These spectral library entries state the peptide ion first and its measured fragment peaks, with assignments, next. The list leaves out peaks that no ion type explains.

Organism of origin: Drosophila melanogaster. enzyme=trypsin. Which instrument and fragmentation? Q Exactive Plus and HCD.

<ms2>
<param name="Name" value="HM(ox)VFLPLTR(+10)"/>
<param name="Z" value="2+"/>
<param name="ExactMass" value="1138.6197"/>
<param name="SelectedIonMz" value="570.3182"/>
<m_z>86.097 110.072 120.081 185.128 221.103 285.102 320.172 384.171 496.312 501.788 538.318 561.314 609.396 644.322 756.465 855.533 938.571 1002.568</m_z>
<rel>699 999 375 156 286 317 96 48 168 47 733 45 80 44 266 485 203 152</rel>
<ann>"imm L/I" "imm H" "imm F" "y1" "b2-64" "b2" "b3-64" "b3" "y4" "y8^2" "p-64^2" "p-18^2" "y5" "b5" "y6" "y7" "y8-64" "y8"</ann>
</ms2>
Estimated confidence: 99%

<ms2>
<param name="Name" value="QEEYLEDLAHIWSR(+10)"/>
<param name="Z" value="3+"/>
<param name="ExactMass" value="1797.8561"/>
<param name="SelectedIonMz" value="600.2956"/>
<m_z>136.076 159.092 185.128 201.124 215.139 229.119 230.113 240.098 241.082 243.134 249.160 251.151 258.109 272.160 277.155 293.114 354.695 358.161 370.125 390.213 446.755 458.239 504.270 533.187 559.785 568.791 571.327 594.290 625.332 706.863 708.381 771.384 779.420 889.358 1007.534 1073.477 1136.575</m_z>
<rel>698 176 167 170 135 219 92 100 254 94 103 83 88 281 78 79 241 87 202 96 145 333 221 100 202 526 313 999 633 301 366 105 197 158 105 99 133</rel>
<ann>"imm Y" "imm W" "y1" "internal DL-28" "internal LE-28" "internal DL" "a2" "b2-18" "b2-17" "internal LE" "internal YL-28" "internal HI" "b2" "y2" "internal YL" "internal EY" "y5^2" "internal LED" "b3-17" "y6^2" "y7^2" "y3" "y8^2" "b4-17" "y9-18^2" "y9^2" "y4" "p-18^3" "y10^2" "y11^2" "y5" "y12^2" "y6" "b7-18" "y8" "b9-18" "y9"</ann>
</ms2>
Estimated confidence: 99%

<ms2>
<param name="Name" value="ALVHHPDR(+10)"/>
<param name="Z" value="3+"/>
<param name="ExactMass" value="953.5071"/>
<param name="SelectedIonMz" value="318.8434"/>
<m_z>70.066 72.082 86.097 110.072 157.134 185.128 185.165 199.107 209.140 213.160 235.119 237.135 247.130 257.469 258.631 267.637 275.126 283.128 295.164 300.154 336.166 350.146 350.219 374.194 385.701 397.208 421.256 442.243 487.206 487.278 516.257 534.267 671.326</m_z>
<rel>100 215 999 416 946 471 108 210 95 22 10 499 27 36 10 258 111 20 101 60 833 16 92 129 532 597 21 222 14 18 31 707 61</rel>
<ann>"imm P" "imm V" "imm L/I" "imm H" "a2" "b2" "internal LV-28" "y3^2" "internal VH-28" "internal LV" "internal HP" "internal VH" "internal HH-28" "y6^3" "y4-18^2" "y4^2" "internal HH" "y2-17" "y7^3" "y2" "y5^2" "internal HPD" "internal LVH" "internal VHH" "b7^2" "y3" "b4" "y7^2" "internal HHPD" "internal LVHH" "y4-18" "y4" "y5"</ann>
</ms2>
Estimated confidence: 99%

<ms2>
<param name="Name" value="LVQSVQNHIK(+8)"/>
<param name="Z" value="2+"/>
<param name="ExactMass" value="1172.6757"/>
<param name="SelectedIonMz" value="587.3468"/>
<m_z>84.045 86.097 101.072 110.072 137.117 155.127 185.165 198.088 213.160 216.098 228.135 268.211 297.156 315.167 341.219 405.271 410.240 417.240 428.251 472.264 472.757 481.270 519.313 530.804 578.830 630.347 647.372 746.445 816.452 833.472 906.478 943.521 944.506 961.533 1060.605</m_z>
<rel>118 508 398 126 147 209 999 36 420 80 100 104 31 32 142 62 72 29 36 471 563 267 95 147 166 57 187 146 46 533 30 82 255 458 33</rel>
<ann>"imm Q-17" "imm L/I" "imm Q" "imm H" "y1-18" "y1" "a2" "internal QS-18" "b2" "internal QS" "internal VQ" "y2" "internal VQS-18" "internal VQS" "b3" "y3" "b4-18" "y7^2" "b4" "y8-18^2" "y8-17^2" "y8^2" "y4" "y9^2" "p-17^2" "y5-17" "y5" "y6" "y7-17" "y7" "b8" "y8-18" "y8-17" "y8" "y9"</ann>
</ms2>
Estimated confidence: 99%